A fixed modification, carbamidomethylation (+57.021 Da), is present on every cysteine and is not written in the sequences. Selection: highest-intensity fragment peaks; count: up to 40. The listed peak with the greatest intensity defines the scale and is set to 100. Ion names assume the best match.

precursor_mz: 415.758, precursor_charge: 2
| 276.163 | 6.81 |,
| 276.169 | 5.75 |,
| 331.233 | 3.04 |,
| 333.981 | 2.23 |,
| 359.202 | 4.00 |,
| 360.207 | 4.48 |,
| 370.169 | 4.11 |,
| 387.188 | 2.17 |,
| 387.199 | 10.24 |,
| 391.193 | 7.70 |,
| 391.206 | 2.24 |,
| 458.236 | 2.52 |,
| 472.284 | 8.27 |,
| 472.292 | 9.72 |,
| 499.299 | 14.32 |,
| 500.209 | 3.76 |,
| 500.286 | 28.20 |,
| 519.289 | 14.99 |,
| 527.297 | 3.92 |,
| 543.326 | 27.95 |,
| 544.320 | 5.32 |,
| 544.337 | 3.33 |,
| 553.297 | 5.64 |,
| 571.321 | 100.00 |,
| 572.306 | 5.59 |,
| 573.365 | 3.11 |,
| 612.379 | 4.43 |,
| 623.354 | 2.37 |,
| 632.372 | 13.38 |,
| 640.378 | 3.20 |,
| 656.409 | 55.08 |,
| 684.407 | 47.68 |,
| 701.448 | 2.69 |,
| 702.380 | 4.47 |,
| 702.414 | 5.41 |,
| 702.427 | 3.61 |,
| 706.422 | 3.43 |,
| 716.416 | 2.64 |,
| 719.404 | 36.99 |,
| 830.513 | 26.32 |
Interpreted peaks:
- 331.233: y3
- 359.202: a3
- 370.169: b3-NH3
- 387.199: b3
- 472.292: a4
- 500.286: b4
- 543.326: a5
- 571.321: b5
- 573.365: y5
- 656.409: a6
- 684.407: b6
- 830.513: prec
Candidates:
1. TREIALK: 0.95
Modifications: none; Calculated mass: 829.5022 Da; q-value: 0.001; Order not shown by the fragments: T1-R2

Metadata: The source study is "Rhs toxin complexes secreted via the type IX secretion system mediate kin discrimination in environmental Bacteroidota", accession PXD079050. The biological material was derived from Chryseobacterium nematophagum. The enzyme used for digestion was trypsin. The mass spectrometer used for acquisition was timsTOF HT.